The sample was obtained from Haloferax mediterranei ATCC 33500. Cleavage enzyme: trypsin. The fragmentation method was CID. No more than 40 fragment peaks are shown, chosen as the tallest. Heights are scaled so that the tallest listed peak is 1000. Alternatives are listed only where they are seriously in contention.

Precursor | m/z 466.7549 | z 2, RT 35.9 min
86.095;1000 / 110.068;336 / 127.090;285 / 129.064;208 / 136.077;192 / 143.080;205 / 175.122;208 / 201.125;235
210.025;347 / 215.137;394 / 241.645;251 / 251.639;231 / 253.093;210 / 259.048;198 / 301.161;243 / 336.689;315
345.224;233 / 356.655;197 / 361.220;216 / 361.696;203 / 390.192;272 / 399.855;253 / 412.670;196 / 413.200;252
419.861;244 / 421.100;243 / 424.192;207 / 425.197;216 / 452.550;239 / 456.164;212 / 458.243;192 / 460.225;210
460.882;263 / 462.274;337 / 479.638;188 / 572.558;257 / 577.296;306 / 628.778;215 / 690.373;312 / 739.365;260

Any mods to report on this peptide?
No, none to report.

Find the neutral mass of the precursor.
It comes to 931.495 Da, via (m/z − 1.00728) × 2.

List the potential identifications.
EILDTVSR
How sure: almost certain
Could also be: nothing close

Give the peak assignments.
86.095: imm. L/I
215.137: a2
462.274: y4
336.689: y6-H2O²⁺
690.373: y6
577.296: y5
361.220: y3
175.122: y1
458.243: prec-NH3²⁺

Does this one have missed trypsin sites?
It has none.

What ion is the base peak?
The peak at m/z 86.095 comes from imm. L/I, that is, the immonium ion of leucine or isoleucine.

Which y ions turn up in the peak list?
y1, y3, y4, y5 and y6.